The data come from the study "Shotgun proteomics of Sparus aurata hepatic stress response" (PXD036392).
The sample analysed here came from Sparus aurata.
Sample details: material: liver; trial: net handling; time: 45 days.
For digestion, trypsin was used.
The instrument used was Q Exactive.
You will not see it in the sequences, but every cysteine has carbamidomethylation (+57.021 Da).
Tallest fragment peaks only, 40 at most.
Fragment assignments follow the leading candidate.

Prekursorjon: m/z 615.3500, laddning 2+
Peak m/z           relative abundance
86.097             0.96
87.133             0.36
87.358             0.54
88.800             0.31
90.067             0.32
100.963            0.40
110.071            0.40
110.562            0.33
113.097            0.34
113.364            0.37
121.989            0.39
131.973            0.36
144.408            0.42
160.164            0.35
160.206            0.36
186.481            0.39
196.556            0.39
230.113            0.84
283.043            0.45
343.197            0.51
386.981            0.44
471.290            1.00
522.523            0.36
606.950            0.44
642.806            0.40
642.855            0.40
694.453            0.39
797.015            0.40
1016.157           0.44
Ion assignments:
- L/I immonium, 86.10
- b(2), 230.11
- b(3), 343.20
- y(4), 471.29
Best candidate: TQLMALTPQVK [high]
PTMs: none | Elemental formula: C54H96N14O16S | Monoisotopic mass: 1228.6849 Da | Error: +0.4 ppm | Matched intensity: 25% | Bond coverage: 3 of 10 | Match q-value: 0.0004 | Species: Sparus aurata | Precursor neutral mass: 1228.685 Da | Residues the ladder does not order: T1-Q2, M4-T7, P8-K11